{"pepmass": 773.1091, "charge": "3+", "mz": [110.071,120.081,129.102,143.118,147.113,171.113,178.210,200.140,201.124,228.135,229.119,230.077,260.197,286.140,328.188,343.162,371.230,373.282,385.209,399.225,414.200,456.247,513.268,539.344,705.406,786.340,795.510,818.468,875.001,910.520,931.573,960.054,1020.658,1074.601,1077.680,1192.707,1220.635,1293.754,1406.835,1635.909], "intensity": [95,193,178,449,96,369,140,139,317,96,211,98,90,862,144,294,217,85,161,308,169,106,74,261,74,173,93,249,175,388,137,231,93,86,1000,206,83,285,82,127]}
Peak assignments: nothing assigned
Candidate: no reliable match
Observed mass: 2316.305 Da

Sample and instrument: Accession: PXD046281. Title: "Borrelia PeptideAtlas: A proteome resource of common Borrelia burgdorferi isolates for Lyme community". The sample derives from Borreliella burgdorferi. Recorded for this sample: run type: fraction series; strain: B31-5A4; extract: total proteome, high pH reversed-phase fractionation; fraction: fraction 12.